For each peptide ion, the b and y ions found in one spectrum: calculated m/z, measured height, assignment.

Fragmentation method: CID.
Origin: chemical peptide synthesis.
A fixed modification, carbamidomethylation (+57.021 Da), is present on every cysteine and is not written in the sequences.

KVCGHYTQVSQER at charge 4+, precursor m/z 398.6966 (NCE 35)
x=175.1190 y=39 (y1)
x=216.6137 y=27 (y3(2+))
x=223.1150 y=12 (b4(2+))
x=228.1707 y=7 (b2)
x=249.1199 y=7 (b6(3+))
x=260.1297 y=74 (y4(2+))
x=282.8024 y=24 (b7(3+))
x=291.6445 y=9 (b5(2+))
x=304.1616 y=93 (y2)
x=309.6639 y=42 (y5(2+))
x=325.4886 y=51 (b8(3+))
x=358.5114 y=98 (b9(3+))
x=373.1761 y=135 (b6(2+))
x=383.1879 y=38 (y9(3+))
x=387.5221 y=999 (b10(3+))
x=402.1950 y=7 (y10(3+))
x=424.2170 y=49 (y7(2+))
x=430.2083 y=23 (b11(3+))
x=432.2201 y=445 (y3)
x=445.2228 y=18 (b4)
x=455.5386 y=2 (y11(3+))
x=487.7293 y=785 (b8(2+))
x=505.7487 y=47 (y8(2+))
x=519.2521 y=297 (y4)
x=537.2635 y=397 (b9(2+))
x=574.2782 y=6 (y9(2+))
x=580.7795 y=44 (b10(2+))
x=618.3206 y=14 (y5)
x=644.8088 y=13 (b11(2+))
x=732.3384 y=4 (y12(2+))
x=746.3792 y=2 (y6)
x=846.3927 y=2 (b7)
x=847.4268 y=1 (y7)

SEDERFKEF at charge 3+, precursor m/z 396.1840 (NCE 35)
x=166.0863 y=63 (y1)
x=212.1155 y=25 (y3(2+))
x=217.0819 y=177 (b2)
x=285.6497 y=5 (y4(2+))
x=295.1288 y=11 (y2)
x=309.1299 y=7 (b5(2+))
x=332.1089 y=193 (b3)
x=363.7003 y=27 (y5(2+))
x=382.6641 y=17 (b6(2+))
x=423.2238 y=10 (y3)
x=428.2216 y=478 (y6(2+))
x=446.7116 y=5 (b7(2+))
x=461.1514 y=3 (b4)
x=485.7351 y=999 (y7(2+))
x=511.2329 y=69 (b8(2+))
x=550.2563 y=125 (y8(2+))
x=570.2922 y=10 (y4)
x=617.2526 y=3 (b5)
x=726.3933 y=2 (y5)
x=764.3210 y=1 (b6)
x=892.4159 y=1 (b7)

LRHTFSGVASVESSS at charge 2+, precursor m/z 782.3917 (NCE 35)
x=270.1924 y=52 (b2)
x=280.1139 y=25 (y3)
x=400.2141 y=42 (b7(2+))
x=407.2514 y=68 (b3)
x=409.1565 y=88 (y4)
x=449.7483 y=67 (b8(2+))
x=485.2669 y=128 (b9(2+))
x=508.2249 y=135 (y5)
x=508.2990 y=135 (b4)
x=528.7829 y=130 (b10(2+))
x=578.3171 y=327 (b11(2+))
x=595.2570 y=108 (y6)
x=642.8384 y=999 (b12(2+))
x=647.7991 y=65 (y13(2+))
x=655.3674 y=331 (b5)
x=666.2941 y=221 (y7)
x=686.3544 y=735 (b13(2+))
x=729.8704 y=794 (b14(2+))
x=742.3995 y=145 (b6)
x=765.3625 y=611 (y8)
x=799.4210 y=56 (b7)
x=822.3840 y=46 (y9)
x=898.4894 y=449 (b8)
x=909.4160 y=57 (y10)
x=969.5265 y=525 (b9)
x=1056.4844 y=294 (y11)
x=1056.5585 y=294 (b10)
x=1155.6270 y=520 (b11)
x=1157.5321 y=41 (y12)
x=1284.6696 y=149 (b12)
x=1294.5909 y=89 (y13)
x=1371.7015 y=11 (b13)

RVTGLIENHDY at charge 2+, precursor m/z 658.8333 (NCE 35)
x=256.1768 y=8 (b2)
x=297.1081 y=22 (y2)
x=320.7107 y=1 (b6(2+))
x=339.1299 y=2 (y5(2+))
x=357.2245 y=9 (b3)
x=385.2320 y=5 (b7(2+))
x=395.6719 y=1 (y6(2+))
x=414.2459 y=7 (b4)
x=434.1670 y=67 (y3)
x=442.2534 y=3 (b8(2+))
x=452.2140 y=1 (y7(2+))
x=510.7829 y=199 (b9(2+))
x=527.3300 y=68 (b5)
x=531.2485 y=19 (y9(2+))
x=548.2100 y=81 (y4)
x=568.2964 y=999 (b10(2+))
x=640.4141 y=166 (b6)
x=677.2526 y=36 (y5)
x=769.4567 y=192 (b7)
x=790.3366 y=28 (y6)
x=883.4996 y=207 (b8)
x=903.4207 y=3 (y7)
x=960.4421 y=8 (y8)
x=1020.5585 y=28 (b9)
x=1061.4899 y=10 (y9)
x=1135.5854 y=2 (b10)
x=1160.5582 y=7 (y10)

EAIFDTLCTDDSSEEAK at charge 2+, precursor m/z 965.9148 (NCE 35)
x=314.1711 y=26 (b3)
x=347.1925 y=29 (y3)
x=461.2395 y=20 (b4)
x=476.2351 y=37 (y4)
x=491.2040 y=4 (y9(2+))
x=563.2672 y=61 (y5)
x=571.2193 y=2 (y10(2+))
x=576.2664 y=48 (b5)
x=650.2991 y=108 (y6)
x=677.3141 y=96 (b6)
x=678.2852 y=35 (y12(2+))
x=765.3261 y=134 (y7)
x=790.3981 y=189 (b7)
x=809.3329 y=285 (y14(2+))
x=880.3530 y=243 (y8)
x=901.3935 y=9 (y16(2+))
x=950.4288 y=101 (b8)
x=981.4007 y=405 (y9)
x=1051.4764 y=50 (b9)
x=1141.4314 y=999 (y10)
x=1166.5034 y=55 (b10)
x=1254.5154 y=315 (y11)
x=1281.5304 y=51 (b11)
x=1355.5631 y=271 (y12)
x=1368.5624 y=32 (b12)
x=1455.5944 y=12 (b13)
x=1470.5901 y=269 (y13)
x=1584.6370 y=35 (b14)
x=1617.6584 y=168 (y14)
x=1713.6796 y=47 (b15)
x=1730.7426 y=6 (y15)
x=1784.7167 y=43 (b16)

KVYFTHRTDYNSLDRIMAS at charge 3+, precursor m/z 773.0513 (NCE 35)
x=228.1707 y=6 (b2)
x=289.1600 y=1 (y5(2+))
x=308.1275 y=5 (y3)
x=320.1787 y=1 (b5(2+))
x=391.2340 y=10 (b3)
x=403.2155 y=1 (y7(2+))
x=421.2115 y=3 (y4)
x=517.2825 y=11 (b8(2+))
x=538.3024 y=20 (b4)
x=574.7960 y=104 (b9(2+))
x=577.3126 y=88 (y5)
x=585.2846 y=10 (y10(2+))
x=639.3501 y=25 (b5)
x=642.7981 y=24 (y11(2+))
x=656.3276 y=47 (b10(2+))
x=692.3396 y=65 (y6)
x=693.3219 y=26 (y12(2+))
x=713.3491 y=43 (b11(2+))
x=756.8651 y=57 (b12(2+))
x=776.4090 y=1 (b6)
x=805.4236 y=37 (y7)
x=813.4072 y=18 (b13(2+))
x=839.9019 y=111 (y14(2+))
x=870.9207 y=79 (b14(2+))
x=890.4258 y=194 (y15(2+))
x=892.4557 y=51 (y8)
x=932.5101 y=13 (b7)
x=948.9712 y=18 (b15(2+))
x=963.9600 y=278 (y16(2+))
x=1005.5132 y=23 (b16(2+))
x=1006.4986 y=52 (y9)
x=1033.5577 y=12 (b8)
x=1045.4917 y=999 (y17(2+))
x=1071.0334 y=22 (b17(2+))
x=1095.0259 y=410 (y18(2+))
x=1106.5520 y=24 (b18(2+))
x=1148.5847 y=7 (b9)
x=1169.5619 y=122 (y10)
x=1284.5889 y=8 (y11)
x=1311.6481 y=6 (b10)
x=1385.6366 y=4 (y12)
x=1425.6909 y=1 (b11)
x=1740.8340 y=1 (b14)

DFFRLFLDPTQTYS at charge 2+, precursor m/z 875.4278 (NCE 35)
x=263.1026 y=1 (b2)
x=269.1132 y=19 (y2)
x=370.1609 y=30 (y3)
x=410.1711 y=26 (b3)
x=470.2580 y=9 (b7(2+))
x=498.2195 y=51 (y4)
x=566.2722 y=64 (b4)
x=576.2979 y=8 (b9(2+))
x=599.2672 y=38 (y5)
x=679.3562 y=168 (b5)
x=690.8510 y=70 (b11(2+))
x=696.3199 y=713 (y6)
x=741.3748 y=411 (b12(2+))
x=744.3801 y=218 (y12(2+))
x=811.3469 y=555 (y7)
x=822.9065 y=554 (b13(2+))
x=826.4246 y=199 (b6)
x=924.4309 y=126 (y8)
x=939.5087 y=881 (b7)
x=1054.5356 y=999 (b8)
x=1071.4993 y=108 (y9)
x=1151.5884 y=72 (b9)
x=1184.5834 y=42 (y10)
x=1252.6361 y=73 (b10)
x=1340.6844 y=13 (y11)
x=1380.6947 y=142 (b11)
x=1481.7423 y=79 (b12)
x=1487.7529 y=5 (y12)

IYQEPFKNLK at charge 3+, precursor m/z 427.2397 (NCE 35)
x=147.1128 y=3 (y1)
x=187.6235 y=1 (y3(2+))
x=251.6710 y=1 (y4(2+))
x=260.1969 y=1 (y2)
x=277.1547 y=65 (b2)
x=325.2052 y=1 (y5(2+))
x=373.7316 y=21 (y6(2+))
x=374.2398 y=12 (y3)
x=405.2133 y=6 (b3)
x=438.2529 y=8 (y7(2+))
x=453.7396 y=1 (b7(2+))
x=502.2822 y=408 (y8(2+))
x=502.3347 y=408 (y4)
x=510.7611 y=5 (b8(2+))
x=534.2559 y=5 (b4)
x=567.3031 y=3 (b9(2+))
x=583.8138 y=999 (y9(2+))
x=631.3086 y=1 (b5)
x=649.4032 y=1 (y5)
x=746.4559 y=20 (y6)
x=778.3770 y=1 (b6)
x=875.4985 y=5 (y7)
x=906.4720 y=1 (b7)
x=1003.5571 y=1 (y8)
x=1020.5149 y=2 (b8)

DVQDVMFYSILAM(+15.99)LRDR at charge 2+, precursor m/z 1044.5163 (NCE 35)
x=343.1612 y=6 (b3)
x=446.2470 y=131 (y3)
x=458.1881 y=22 (b4)
x=502.2895 y=23 (y8(2+))
x=557.2566 y=12 (b5)
x=559.3311 y=181 (y4)
x=627.3372 y=79 (y10(2+))
x=688.2971 y=131 (b6)
x=700.8714 y=121 (y11(2+))
x=766.3916 y=48 (y12(2+))
x=777.4036 y=48 (y6)
x=835.3655 y=127 (b7)
x=899.9470 y=104 (b15(2+))
x=937.4686 y=120 (y15(2+))
x=957.4604 y=92 (b16(2+))
x=987.0028 y=999 (y16(2+))
x=1003.5717 y=136 (y8)
x=1085.4608 y=68 (b9)
x=1090.6038 y=19 (y9)
x=1253.6671 y=153 (y10)
x=1311.6289 y=55 (b11)
x=1382.6660 y=20 (b12)
x=1400.7355 y=140 (y11)
x=1529.7014 y=284 (b13)
x=1630.8444 y=10 (y13)
x=1642.7855 y=247 (b14)
x=1913.9136 y=18 (b16)

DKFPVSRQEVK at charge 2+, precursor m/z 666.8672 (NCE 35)
x=244.1292 y=55 (b2)
x=246.1812 y=74 (y2)
x=294.1630 y=21 (b5(2+))
x=330.1954 y=4 (y5(2+))
x=375.2238 y=10 (y3)
x=391.1976 y=183 (b3)
x=423.2456 y=7 (y7(2+))
x=471.7720 y=129 (y8(2+))
x=479.7589 y=10 (b8(2+))
x=488.2504 y=7 (b4)
x=503.2824 y=17 (y4)
x=544.2802 y=68 (b9(2+))
x=545.3062 y=358 (y9(2+))
x=587.3188 y=40 (b5)
x=593.8144 y=183 (b10(2+))
x=609.3537 y=999 (y10(2+))
x=659.3835 y=23 (y5)
x=674.3508 y=5 (b6)
x=746.4155 y=59 (y6)
x=830.4519 y=30 (b7)
x=845.4839 y=51 (y7)
x=942.5367 y=753 (y8)
x=958.5105 y=39 (b8)
x=1087.5531 y=186 (b9)
x=1089.6051 y=114 (y9)
x=1186.6215 y=92 (b10)
x=1217.7001 y=1 (y10)

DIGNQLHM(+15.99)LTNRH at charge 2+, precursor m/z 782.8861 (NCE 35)
x=229.1183 y=8 (b2)
x=286.1397 y=9 (b3)
x=312.1779 y=29 (y2)
x=394.1976 y=15 (y6(2+))
x=400.1827 y=40 (b4)
x=426.2208 y=80 (y3)
x=462.7271 y=25 (y7(2+))
x=463.2134 y=19 (b8(2+))
x=519.2691 y=21 (y8(2+))
x=527.2685 y=138 (y4)
x=528.2413 y=107 (b5)
x=570.2793 y=24 (b10(2+))
x=583.2984 y=86 (y9(2+))
x=627.3008 y=98 (b11(2+))
x=640.3198 y=330 (y10(2+))
x=640.3525 y=330 (y5)
x=641.3253 y=141 (b6)
x=668.8306 y=401 (y11(2+))
x=705.3513 y=718 (b12(2+))
x=725.3726 y=999 (y12(2+))
x=778.3842 y=1 (b7)
x=787.3879 y=60 (y6)
x=924.4468 y=338 (y7)
x=925.4196 y=220 (b8)
x=1037.5309 y=138 (y8)
x=1038.5037 y=151 (b9)
x=1139.5514 y=52 (b10)
x=1165.5895 y=42 (y9)
x=1253.5942 y=32 (b11)
x=1279.6324 y=8 (y10)
x=1336.6539 y=10 (y11)
x=1409.6954 y=101 (b12)
x=1449.7379 y=1 (y12)